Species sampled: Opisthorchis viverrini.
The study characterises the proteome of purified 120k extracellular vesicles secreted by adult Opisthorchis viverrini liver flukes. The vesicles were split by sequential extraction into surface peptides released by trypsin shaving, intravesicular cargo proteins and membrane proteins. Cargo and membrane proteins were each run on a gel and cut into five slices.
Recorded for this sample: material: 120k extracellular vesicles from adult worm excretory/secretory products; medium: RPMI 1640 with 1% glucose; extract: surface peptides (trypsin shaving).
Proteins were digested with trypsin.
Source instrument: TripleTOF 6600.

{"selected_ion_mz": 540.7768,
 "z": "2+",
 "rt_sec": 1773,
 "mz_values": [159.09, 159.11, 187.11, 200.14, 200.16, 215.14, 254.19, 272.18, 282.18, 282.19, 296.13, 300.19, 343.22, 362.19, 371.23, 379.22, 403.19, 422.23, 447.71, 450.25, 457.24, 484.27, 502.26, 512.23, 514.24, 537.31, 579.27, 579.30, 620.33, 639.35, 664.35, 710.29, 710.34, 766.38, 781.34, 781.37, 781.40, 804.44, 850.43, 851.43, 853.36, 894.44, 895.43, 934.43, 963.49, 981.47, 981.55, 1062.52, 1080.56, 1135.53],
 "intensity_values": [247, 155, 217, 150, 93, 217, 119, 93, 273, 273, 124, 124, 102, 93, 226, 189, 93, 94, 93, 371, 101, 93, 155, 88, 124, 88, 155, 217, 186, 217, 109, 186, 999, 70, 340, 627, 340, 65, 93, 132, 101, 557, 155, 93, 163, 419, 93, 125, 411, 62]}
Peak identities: 450.25 = y4 | 579.30 = y5 | 710.34 = y6 | 781.37 = y7 | 894.44 = y8 | 981.47 = y9 | 187.11 = b2 | 300.19 = b3 | 371.23 = b4 | 362.19 = y3-NH3 | 963.49 = y9-H2O | 282.18 = b3-H2O | 484.27 = b5-H2O | 159.11 = a2
Interpretation: VSLAMEAFGR - 99%
Modified residues: none
Theoretical neutral mass: 1079.5434 Da
Precursor error: -4.0 ppm
Share of listed intensity explained: 46%
Bond coverage: 6 of 9
Order not shown by the fragments: A7-R10